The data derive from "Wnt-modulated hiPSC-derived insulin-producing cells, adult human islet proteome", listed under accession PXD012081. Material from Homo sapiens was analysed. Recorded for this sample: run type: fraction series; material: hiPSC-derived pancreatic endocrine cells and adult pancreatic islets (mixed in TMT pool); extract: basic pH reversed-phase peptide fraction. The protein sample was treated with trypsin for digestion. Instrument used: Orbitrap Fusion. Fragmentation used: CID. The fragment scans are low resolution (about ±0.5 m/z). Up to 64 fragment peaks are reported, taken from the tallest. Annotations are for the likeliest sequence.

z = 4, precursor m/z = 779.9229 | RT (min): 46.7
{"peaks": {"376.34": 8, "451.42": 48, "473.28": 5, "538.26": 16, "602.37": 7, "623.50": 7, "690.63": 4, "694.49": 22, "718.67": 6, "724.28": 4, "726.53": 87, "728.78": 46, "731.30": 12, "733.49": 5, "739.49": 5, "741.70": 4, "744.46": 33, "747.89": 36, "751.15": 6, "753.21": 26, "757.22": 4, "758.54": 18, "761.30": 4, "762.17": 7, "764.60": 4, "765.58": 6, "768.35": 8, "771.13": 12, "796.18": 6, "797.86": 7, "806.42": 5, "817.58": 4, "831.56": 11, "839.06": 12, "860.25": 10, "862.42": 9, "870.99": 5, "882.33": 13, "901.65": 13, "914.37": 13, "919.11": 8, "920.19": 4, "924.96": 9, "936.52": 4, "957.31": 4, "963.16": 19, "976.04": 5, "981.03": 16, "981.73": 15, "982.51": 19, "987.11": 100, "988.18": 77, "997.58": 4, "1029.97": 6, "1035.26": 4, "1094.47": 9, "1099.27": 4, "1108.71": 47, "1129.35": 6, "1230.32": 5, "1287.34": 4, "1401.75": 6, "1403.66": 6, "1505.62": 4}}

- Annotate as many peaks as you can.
  y1 +K(+229.16) = 376.34 | y2 +K(+229.16) = 733.49 | y4 +PA = 901.65 | y4(2+) = 451.42 | y7(2+) +SQE = 623.50 | y9(2+) +PL = 728.78 | y10(2+) +R = 806.42 | y10(3+) = 538.26 | y15(3+) = 724.28 | y16(2+) +S = 1129.35 | y18(3+) +EE = 839.06 | y19(3+) +E = 882.33 | b2 +(+229.16)-NE = 473.28 | b3 +E = 602.37 | b4 +E = 731.30 | b5 +E = 860.25 | b11 = 1505.62 | b12(2+) +R = 831.56 | b14(2+) +PL = 936.52 | b17(2+) +SQE = 1108.71 | y13-H2O(2+) = 982.51 | b11-H2O(2+) = 744.46 | b11(2+) or y16(3+) = 753.21 | y11-H2O(2+) or y11-NH3(2+) = 862.42

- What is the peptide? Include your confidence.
  (+229.16)-NEEEESTSQIERPLSQEPAK(+229.16)K(+229.16) [0.99]

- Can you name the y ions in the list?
  y1, y2, y4, y7, y9, y10, y15, y16, y18 and y19.

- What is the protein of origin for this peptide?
  RNA-binding protein 34 (RBM34, P42696), residues 85 to 105.

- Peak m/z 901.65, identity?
  The ion y4 gives the peak at m/z 901.65; it corresponds to the last 4 residues (PAKK), charge 1+.